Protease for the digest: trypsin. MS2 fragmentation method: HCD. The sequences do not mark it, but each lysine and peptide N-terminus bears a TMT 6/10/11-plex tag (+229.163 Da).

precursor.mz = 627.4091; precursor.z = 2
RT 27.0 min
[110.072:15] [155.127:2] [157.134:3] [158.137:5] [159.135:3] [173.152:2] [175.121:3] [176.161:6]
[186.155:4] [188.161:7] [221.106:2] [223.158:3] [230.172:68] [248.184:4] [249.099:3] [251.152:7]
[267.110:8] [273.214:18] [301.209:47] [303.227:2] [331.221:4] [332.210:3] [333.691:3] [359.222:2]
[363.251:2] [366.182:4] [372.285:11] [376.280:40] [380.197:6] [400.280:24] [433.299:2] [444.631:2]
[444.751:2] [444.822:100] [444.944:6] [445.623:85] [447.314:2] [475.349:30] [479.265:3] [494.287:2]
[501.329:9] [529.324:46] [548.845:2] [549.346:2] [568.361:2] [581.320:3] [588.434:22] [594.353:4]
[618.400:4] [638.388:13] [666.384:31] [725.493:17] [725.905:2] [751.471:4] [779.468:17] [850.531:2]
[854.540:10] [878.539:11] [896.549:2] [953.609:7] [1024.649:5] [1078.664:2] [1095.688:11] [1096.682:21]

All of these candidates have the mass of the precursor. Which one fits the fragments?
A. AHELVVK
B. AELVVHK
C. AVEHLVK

The answer is C, AVEHLVK. b and y ions matched in the spectrum: 6 for A, 4 for B and 13 for C.

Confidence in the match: near certain, 99%
Matched peaks:
230.172,cleaved tag
301.209,b1
529.324,b3
376.280,y1
666.384,b4
475.349,y2
400.280,b2
588.434,y3
273.214,a1
779.468,b5
725.493,y4
110.072,Imm-H
638.388,a4
372.285,a2
878.539,b6
854.540,y5
501.329,a3
267.110,int. EH
953.609,y6
251.152,int. HL
380.197,int. EHL
366.182,int. VEH
618.400,p-H2O^2
751.471,a5
479.265,int. VEHL
223.158,int. HL-CO
249.099,int. EH-H2O
363.251,y4^2